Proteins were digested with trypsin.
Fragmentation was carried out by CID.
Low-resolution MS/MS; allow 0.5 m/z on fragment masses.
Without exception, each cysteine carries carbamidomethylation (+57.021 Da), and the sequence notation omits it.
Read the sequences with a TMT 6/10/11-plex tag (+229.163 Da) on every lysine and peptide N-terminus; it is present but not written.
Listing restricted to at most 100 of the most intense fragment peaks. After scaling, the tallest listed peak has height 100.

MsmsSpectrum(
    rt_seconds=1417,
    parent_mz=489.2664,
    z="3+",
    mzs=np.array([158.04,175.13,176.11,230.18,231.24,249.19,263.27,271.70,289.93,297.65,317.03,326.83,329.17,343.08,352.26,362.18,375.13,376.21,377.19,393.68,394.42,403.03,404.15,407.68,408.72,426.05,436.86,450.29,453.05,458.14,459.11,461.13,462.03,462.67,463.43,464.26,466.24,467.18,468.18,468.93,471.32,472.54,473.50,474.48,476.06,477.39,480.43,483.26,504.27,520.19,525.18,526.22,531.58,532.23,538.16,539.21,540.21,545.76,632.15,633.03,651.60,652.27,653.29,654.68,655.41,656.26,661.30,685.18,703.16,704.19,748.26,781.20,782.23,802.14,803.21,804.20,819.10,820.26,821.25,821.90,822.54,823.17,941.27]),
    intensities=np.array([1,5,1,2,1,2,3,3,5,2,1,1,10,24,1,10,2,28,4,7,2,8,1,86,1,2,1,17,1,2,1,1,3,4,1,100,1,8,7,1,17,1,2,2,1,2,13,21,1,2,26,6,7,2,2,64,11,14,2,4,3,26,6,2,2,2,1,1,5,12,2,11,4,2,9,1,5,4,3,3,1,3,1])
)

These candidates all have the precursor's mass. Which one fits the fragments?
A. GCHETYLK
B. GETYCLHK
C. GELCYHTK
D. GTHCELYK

GTHCELYK, labeled D. Compare the matched b and y ions: 6 for A, 4 for B, 5 for C and 14 for D.

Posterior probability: 98%
Fragment matches: 343.08 -> b_4++, 376.21 -> y_1, 377.19 -> y_1 iso1, 407.68 -> b_5++, 464.26 -> b_6++, 471.32 -> y_5++, 483.26 -> prec-H2O+++, 525.18 -> b_3, 526.22 -> b_3 iso1, 539.21 -> y_2, 540.21 -> y_2 iso1, 545.76 -> b_7++, 652.27 -> y_3, 653.29 -> y_3 iso1